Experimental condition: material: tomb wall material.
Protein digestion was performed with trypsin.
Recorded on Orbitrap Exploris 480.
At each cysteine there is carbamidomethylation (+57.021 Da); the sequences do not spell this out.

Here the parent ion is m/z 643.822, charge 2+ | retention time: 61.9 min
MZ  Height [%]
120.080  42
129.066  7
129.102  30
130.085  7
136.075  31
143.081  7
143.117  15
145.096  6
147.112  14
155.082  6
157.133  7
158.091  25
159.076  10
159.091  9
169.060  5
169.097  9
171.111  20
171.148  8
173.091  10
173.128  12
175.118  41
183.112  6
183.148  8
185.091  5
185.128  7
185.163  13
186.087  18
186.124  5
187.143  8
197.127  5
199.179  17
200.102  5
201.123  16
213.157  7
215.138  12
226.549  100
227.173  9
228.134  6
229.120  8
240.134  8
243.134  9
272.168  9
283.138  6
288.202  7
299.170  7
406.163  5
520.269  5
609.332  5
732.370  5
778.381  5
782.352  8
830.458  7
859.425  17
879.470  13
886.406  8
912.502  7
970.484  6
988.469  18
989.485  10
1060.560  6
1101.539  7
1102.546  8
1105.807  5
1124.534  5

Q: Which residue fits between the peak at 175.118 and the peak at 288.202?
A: The peaks are 113.084 apart, matching leucine or isoleucine (L/I) with residue mass 113.084.

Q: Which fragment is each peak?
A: 175.12 is y1, 288.20 is y2, 609.33 is y5, 859.43 is y7, 988.47 is y8, 1101.54 is y9, 186.09 is b2, 299.17 is b3, 169.06 is b2-NH3, 158.09 is a2, 136.08 is immonium Y, 1102.55 is y9 isotope

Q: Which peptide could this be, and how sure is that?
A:
  NALESYAYSLR (0.99)

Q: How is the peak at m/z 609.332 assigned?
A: The signal at m/z 609.332 corresponds to y5, namely the last 5 residues (AYSLR), charge 1+.